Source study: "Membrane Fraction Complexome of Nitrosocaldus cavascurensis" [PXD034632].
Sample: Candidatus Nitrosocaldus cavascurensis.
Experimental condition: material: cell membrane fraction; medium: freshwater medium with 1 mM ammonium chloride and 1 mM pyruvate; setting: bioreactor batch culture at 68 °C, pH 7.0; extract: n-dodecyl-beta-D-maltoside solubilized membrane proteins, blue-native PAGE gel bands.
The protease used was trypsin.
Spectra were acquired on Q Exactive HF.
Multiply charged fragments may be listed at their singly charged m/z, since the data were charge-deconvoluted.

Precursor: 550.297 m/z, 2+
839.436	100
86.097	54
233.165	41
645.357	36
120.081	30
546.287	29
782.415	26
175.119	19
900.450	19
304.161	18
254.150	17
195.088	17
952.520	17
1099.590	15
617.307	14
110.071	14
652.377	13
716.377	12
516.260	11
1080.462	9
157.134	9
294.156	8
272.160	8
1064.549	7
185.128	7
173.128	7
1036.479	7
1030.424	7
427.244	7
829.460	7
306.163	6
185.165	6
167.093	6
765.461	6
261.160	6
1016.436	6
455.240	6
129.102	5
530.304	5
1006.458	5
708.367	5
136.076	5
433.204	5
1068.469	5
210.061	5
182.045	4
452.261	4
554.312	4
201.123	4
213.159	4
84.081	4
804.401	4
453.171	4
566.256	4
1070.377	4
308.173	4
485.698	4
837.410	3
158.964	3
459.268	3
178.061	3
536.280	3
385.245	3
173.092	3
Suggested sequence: FIGHVLEER
Probability correct: 0.99
Could also be: none found
Modified residues: none | Theoretical neutral mass: 1098.5822 Da | Intensity explained: 64% | Bond coverage: 8 of 8 | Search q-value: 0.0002 | Species: Candidatus Nitrosocaldus | Residues whose order the peaks leave open: none
Assigned peaks: 86.097 Imm-L/I; 110.071 Imm-H; 120.081 Imm-F; 167.093 internal GH-CO; 175.119 y1; 185.165 internal VL-CO; 195.088 internal GH; 213.159 internal VL; 233.165 a2; 261.160 b2; 294.156 internal GHV; 304.161 y2; 308.173 internal IGH; 427.244 a4; 433.204 y3; 455.240 b4; 546.287 y4; 554.312 b5; 645.357 y5; 782.415 y6; 839.436 y7; 952.520 y8; 1099.590 prec